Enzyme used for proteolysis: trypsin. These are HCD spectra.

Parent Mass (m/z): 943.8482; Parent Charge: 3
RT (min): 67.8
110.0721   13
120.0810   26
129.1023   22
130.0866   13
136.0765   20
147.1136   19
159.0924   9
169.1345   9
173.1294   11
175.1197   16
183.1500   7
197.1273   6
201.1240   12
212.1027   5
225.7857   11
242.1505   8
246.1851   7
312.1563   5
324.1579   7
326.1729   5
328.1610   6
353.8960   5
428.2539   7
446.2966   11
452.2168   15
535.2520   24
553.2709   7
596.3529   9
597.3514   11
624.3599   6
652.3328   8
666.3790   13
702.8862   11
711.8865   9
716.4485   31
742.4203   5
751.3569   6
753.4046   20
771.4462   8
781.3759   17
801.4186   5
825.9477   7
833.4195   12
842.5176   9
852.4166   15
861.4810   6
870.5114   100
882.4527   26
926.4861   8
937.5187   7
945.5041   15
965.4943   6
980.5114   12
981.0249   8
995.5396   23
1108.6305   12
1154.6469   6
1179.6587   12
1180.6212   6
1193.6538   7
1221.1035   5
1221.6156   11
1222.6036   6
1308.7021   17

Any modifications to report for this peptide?
Nope.

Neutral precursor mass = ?
From (m/z − 1.00728) × 3 we get 2828.523 Da.

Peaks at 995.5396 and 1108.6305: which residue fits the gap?
The gap comes to 113.0909. The residue that fits is leucine or isoleucine (L/I), residue mass 113.0841.

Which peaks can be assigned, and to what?
ion	m/z
imm(F)	120.0810
y1-18	129.1023
y1-17	130.0866
imm(Y)	136.0765
y1	147.1136
int. PV-28	169.1345
int. TV-28	173.1294
int. PV	197.1273
int. TV	201.1240
y2	246.1851
int. PPE	324.1579
b4	428.2539
y4	446.2966
int. PPEQ	452.2168
b6	624.3599
int. PPEQTV	652.3328
y6	666.3790
b13-18(2+)	702.8862
b13(2+)	711.8865
y7	753.4046
b7	771.4462
b15(2+)	825.9477
a8	842.5176
b8	870.5114
y8	882.4527
y18(2+)	980.5114
y9	995.5396
y10	1108.6305
y11	1179.6587
b11	1193.6538
y12	1308.7021

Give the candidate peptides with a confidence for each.
* KGELPVFVPPEQTVEALLESGYSLVK (99%)

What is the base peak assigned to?
m/z 870.5114, ion b8, the first 8 residues (KGELPVFV), charge 1+.